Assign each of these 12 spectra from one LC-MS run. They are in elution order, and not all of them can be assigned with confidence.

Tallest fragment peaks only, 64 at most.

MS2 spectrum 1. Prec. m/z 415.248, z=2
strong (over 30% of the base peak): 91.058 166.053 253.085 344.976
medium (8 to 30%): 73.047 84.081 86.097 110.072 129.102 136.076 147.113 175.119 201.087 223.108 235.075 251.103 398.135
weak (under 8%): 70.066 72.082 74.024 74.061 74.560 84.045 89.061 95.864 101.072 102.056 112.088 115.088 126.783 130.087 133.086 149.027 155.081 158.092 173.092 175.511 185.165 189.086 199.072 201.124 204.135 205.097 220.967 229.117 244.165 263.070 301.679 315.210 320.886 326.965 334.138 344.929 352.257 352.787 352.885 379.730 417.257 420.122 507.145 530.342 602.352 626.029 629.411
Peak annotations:
175.12: y1+ +R
417.26: y3+ +KN
530.34: y4+ +I
629.41: y5+ +V
315.21: y5++
379.73: y6++ +E
201.09: b2+ +AE
158.09: y1-NH3+
173.09: a2+
72.08: imm V
84.05: imm E-H2O
84.08: imm K-NH3
86.10: imm L/I
102.06: imm E
112.09: imm R-NH3
Shortlist:
- AEVIKNR | 90%
Mods: none; Residues whose order the peaks leave open: K5-N6

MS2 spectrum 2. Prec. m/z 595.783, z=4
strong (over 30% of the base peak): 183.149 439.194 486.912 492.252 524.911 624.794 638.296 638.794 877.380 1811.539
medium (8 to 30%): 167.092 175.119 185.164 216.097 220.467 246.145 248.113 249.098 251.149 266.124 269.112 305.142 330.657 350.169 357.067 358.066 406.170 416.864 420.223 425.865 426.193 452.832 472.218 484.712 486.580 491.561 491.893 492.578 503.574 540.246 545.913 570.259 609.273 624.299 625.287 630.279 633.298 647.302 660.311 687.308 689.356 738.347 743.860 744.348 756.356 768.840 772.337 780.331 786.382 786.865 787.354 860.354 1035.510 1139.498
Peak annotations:
269.11: y2+ +YS
406.17: y3+ +H
780.33: y6+ +PYN
877.38: y7+ +P
439.19: y7++
266.12: b2+ +QH
540.25: b4+ +HH
687.31: b5+ +F
647.30: b11++
860.35: y7-NH3+
248.11: b2-H2O+
249.10: b2-NH3+
484.71: b8-H2O++
1139.50: b10-NH3+
570.26: b10-NH3++
638.30: b11-H2O++
638.79: b11-NH3++
743.86: b13-NH3++
472.22: PPYN internal
609.27: PPYNH internal
772.34: PPYNHY internal
Shortlist:
- QHHHFQNGIGHPLPPYNHYS | 90%
Mods: none; Taxon: Homo sapiens; Residues whose order the peaks leave open: Q1-H2, Q6-H11, P12-L13, P15-N17, Y19-S20

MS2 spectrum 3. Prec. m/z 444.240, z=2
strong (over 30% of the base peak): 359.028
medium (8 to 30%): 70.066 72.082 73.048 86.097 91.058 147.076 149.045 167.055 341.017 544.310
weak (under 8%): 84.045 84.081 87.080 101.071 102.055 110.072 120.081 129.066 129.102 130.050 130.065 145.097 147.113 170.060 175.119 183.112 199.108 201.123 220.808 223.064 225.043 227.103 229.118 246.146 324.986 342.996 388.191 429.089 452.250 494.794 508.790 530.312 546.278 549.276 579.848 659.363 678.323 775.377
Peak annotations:
175.12: y1+ +R
546.28: y4+ +SFH
659.36: y5+ +L
229.12: b2+ +EV
102.06: a1+
201.12: a2+
72.08: imm V
84.05: imm E-H2O
86.10: imm L/I
110.07: imm H
120.08: imm F
Shortlist:
- EVLSFHR | 90%
Mods: none; Taxon: Homo sapiens; Residues whose order the peaks leave open: E1-V2, S4-H6

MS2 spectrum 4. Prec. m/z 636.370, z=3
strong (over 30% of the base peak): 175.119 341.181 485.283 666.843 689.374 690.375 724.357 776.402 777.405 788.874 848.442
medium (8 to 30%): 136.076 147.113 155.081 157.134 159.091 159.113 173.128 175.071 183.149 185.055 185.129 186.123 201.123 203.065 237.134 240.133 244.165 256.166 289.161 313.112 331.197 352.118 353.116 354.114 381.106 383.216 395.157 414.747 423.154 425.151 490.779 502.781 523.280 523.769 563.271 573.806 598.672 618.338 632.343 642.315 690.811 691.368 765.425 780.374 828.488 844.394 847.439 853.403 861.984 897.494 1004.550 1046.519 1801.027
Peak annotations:
147.11: y1+ +K
331.20: y3+ +PS
618.34: y6+ +SLS
828.49: y8+ +PL
414.75: y8++
861.98: y16++
897.49: y17++ +A
598.67: y17+++
185.13: b2+ +LA
256.17: b3+ +A
490.78: b9++
157.13: a2+
Shortlist:
- LAALKRPDDVPLSLSPSK | 90%
Mods: none; Taxon: Homo sapiens; Residues whose order the peaks leave open: L4-D9, P11-L12, S13-S15, P16-S17

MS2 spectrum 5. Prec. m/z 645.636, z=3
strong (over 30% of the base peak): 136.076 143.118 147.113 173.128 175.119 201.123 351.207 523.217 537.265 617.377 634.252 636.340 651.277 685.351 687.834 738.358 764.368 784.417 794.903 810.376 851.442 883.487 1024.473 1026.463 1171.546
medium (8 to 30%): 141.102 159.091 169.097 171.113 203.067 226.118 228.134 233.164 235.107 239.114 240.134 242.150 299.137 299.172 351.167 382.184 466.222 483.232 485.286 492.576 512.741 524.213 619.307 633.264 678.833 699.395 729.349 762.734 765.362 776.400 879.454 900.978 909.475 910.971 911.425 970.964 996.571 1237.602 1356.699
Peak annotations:
147.11: y1+ +K
351.17: y3+ +CT
523.22: y5+ +GD
651.28: y6+ +Q
764.37: y7+ +L
911.43: y8+ +F
1026.46: y9+ +D
483.23: b3+ +YYR
810.38: b6+ +PTE
1024.47: b8+ +VD
512.74: b8++
1171.55: b9+ +F
633.26: y6-H2O+
634.25: y6-NH3+
299.14: a2+
299.17: LQG internal
136.08: imm Y
Shortlist:
- YYRPTEVDFLQGDCTK | 99%
Mods: none; Taxon: Homo sapiens; Residues whose order the peaks leave open: Y1-R3, P4-E6, G12-D13, C14-T15

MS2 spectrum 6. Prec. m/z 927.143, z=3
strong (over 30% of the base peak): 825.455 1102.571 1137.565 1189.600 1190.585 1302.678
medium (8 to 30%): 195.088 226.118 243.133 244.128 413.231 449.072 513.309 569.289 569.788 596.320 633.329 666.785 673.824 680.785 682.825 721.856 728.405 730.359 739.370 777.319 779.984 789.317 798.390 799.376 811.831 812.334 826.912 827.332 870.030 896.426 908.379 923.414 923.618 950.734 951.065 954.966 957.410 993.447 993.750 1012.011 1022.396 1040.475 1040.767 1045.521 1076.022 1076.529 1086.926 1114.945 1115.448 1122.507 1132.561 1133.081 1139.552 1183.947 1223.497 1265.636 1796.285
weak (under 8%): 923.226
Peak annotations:
513.31: y4+
728.41: y7+ +GSA
825.46: y8+ +P
413.23: y8++
1102.57: y11+ +GGY
1189.60: y12+ +S
1302.68: y13+ +L
195.09: b2+ +HG
682.83: b13++
739.37: b14++ +I
673.82: b13-H2O++
730.36: b14-H2O++
Shortlist:
- HGANKENLELNGSILSGGYPGSAPLQR | 90%
Mods: none; Taxon: Homo sapiens; Residues whose order the peaks leave open: H1-G2, A3-S13, G17-Y19, G21-A23, P24-R27

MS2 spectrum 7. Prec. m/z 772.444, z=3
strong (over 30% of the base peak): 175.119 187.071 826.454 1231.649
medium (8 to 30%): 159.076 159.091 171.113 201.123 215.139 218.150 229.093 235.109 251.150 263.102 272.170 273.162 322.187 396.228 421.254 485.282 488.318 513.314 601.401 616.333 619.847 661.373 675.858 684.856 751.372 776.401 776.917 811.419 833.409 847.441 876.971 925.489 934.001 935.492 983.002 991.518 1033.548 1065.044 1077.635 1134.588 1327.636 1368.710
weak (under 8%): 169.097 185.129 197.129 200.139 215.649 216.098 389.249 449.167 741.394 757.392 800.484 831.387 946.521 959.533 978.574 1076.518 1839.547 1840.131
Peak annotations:
175.12: y1+ +R
215.65: y3++ +VR
273.16: y4++ +D
757.39: y6+ +PD
619.85: y11++
978.57: b10+
1077.64: b11+ +V
Shortlist:
- TAPARVPTLAVPAISLPDDVRR | 90%
Mods: none; Taxon: Homo sapiens; Residues whose order the peaks leave open: T1-A10, P12-L16, P17-D18, V20-R21

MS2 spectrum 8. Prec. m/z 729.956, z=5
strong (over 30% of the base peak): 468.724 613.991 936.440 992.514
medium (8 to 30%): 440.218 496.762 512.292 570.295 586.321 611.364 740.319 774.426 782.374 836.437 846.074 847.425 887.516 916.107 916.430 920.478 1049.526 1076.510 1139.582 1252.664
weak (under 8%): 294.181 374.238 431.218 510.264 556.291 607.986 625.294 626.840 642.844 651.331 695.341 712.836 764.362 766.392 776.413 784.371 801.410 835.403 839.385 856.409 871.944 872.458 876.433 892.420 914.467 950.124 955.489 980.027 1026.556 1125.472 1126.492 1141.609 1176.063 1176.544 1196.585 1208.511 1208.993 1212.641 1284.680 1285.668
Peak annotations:
512.29: y4+
611.36: y5+ +V
774.43: y6+ +Y
887.52: y7+ +L
1285.67: b11+
Shortlist:
- ILIVDWDVHHGNGTQHM[Oxidation]FEDDPSVLYVSLHR | 60%

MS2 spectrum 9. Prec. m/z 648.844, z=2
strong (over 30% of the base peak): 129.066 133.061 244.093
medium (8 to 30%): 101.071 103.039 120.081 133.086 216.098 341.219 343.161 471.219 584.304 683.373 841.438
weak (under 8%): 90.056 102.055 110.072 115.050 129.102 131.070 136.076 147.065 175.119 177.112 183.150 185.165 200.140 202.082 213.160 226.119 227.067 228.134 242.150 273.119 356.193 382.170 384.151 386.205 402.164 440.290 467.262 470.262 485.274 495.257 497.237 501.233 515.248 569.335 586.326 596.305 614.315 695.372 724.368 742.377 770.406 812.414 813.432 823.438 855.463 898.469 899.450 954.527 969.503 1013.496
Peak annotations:
440.29: y4+
569.34: y5+ +E
216.10: b2+ +SQ
273.12: b3+ +G
386.21: b4+ +L
501.23: b5+ +D
129.10: y1-H2O+
101.07: imm Q
102.06: imm E
Shortlist:
- SQGLDVQEPPVK | 90%
Mods: none; Taxon: Homo sapiens; Residues whose order the peaks leave open: S1-Q2, V6-Q7, P9-K12

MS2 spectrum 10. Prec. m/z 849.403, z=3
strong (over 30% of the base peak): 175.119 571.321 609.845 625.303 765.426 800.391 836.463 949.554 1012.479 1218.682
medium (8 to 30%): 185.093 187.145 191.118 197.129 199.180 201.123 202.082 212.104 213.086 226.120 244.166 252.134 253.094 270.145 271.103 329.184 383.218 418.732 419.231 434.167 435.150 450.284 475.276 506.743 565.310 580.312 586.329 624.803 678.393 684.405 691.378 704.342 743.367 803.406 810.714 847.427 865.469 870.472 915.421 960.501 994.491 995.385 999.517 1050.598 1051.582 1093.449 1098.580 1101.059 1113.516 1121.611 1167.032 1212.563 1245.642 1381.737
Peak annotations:
175.12: y1+ +R
450.28: y3+ +FK
565.31: y4+ +D
678.39: y5+ +I
765.43: y6+ +S
383.22: y6++
836.46: y7+ +A
418.73: y7++
949.55: y8+ +I
475.28: y8++
1050.60: y9+ +T
1218.68: y11+ +PA
609.85: y11++
1381.74: y12+ +Y
691.38: y12++
252.13: PAT-H2O internal
270.15: PAT internal
Shortlist:
- CSAIWSEDGCIYPATIASIDFKR | 99%
Mods: none; Taxon: Homo sapiens; Residues whose order the peaks leave open: C1-I11, P13-A14, F21-K22

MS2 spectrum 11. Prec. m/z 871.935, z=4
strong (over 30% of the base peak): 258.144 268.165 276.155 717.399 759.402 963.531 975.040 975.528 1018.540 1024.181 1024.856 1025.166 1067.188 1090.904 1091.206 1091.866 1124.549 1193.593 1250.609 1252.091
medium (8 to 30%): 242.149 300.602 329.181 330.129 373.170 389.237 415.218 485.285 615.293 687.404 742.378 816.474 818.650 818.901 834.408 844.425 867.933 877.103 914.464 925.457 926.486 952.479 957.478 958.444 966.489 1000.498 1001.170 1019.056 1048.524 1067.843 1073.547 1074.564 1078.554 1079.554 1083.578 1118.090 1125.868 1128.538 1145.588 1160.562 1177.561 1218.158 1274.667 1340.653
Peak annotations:
276.16: y2+ +EK
389.24: y3+ +I
717.40: y6+ +TNL
816.47: y7+ +V
963.53: y8+ +F
1078.55: y9+ +D
1193.59: y10+ +D
1340.65: y11+ +F
925.46: y16++
1128.54: y19++ +FMK
1250.61: y21++ +PF
914.46: y23+++ +LK
957.48: y24+++ +E
1000.50: y25+++ +E
1024.18: y26+++ +A
1067.19: y27+++ +E
1124.55: y29+++ +TA
415.22: b4+
615.29: b6+ +AE
258.14: y2-H2O+
485.29: y4-NH3+
268.17: b3-H2O+
952.48: b17-NH3++
329.18: TNL internal
330.13: EAE internal
373.17: TAEA internal
Shortlist:
- LTAEAEELKPFFMKEVGSHFDDFVTNLIEK | 90%
Mods: none; Taxon: Homo sapiens; Residues whose order the peaks leave open: T2-A3, L8-K9, P10-F11, F12-K14, E15-H19, T25-L27, E29-K30

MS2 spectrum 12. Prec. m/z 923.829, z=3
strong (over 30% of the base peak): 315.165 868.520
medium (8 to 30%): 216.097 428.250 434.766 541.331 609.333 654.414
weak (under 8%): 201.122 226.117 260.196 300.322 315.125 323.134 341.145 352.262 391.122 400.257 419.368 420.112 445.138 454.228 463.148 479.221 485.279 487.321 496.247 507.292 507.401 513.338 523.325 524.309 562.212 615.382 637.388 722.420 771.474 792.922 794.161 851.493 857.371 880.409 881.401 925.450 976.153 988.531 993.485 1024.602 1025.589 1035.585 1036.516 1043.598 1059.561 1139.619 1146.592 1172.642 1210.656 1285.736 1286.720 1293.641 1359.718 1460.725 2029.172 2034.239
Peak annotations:
260.20: y2+ +LK
487.32: y4+ +NI
615.38: y5+ +Q
771.47: y7+ +GV
868.52: y8+ +P
434.77: y8++
1024.60: y10+ +GV
1210.66: y12+ +AD
216.10: b2+ +TN
315.17: b3+ +V
428.25: b4+ +I
541.33: b5+ +L
654.41: b6+ +L
851.49: y8-NH3+
523.33: b5-H2O+
524.31: b5-NH3+
637.39: b6-NH3+
400.26: a4+
513.34: a5+
201.12: SI internal
496.25: PGVQN internal
609.33: PGVQNI internal
Shortlist:
- TNVILLGDSIGDLTM[Oxidation]ADGVPGVQNILK | 90%
Mods: oxidation on M15; Taxon: Homo sapiens; Residues whose order the peaks leave open: T1-N2, G7-M15, A16-D17, G18-V19, G21-V22, N24-I25, L26-K27

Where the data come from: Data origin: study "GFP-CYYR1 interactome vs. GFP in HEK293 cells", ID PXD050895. Taxon: Homo sapiens. Conditions of this sample: strain: HEK293; material: cell lysate; extract: GFP-Trap affinity pull-down. Enzymatic digestion was performed using trypsin. Spectra were recorded on Q Exactive HF-X using HCD fragmentation.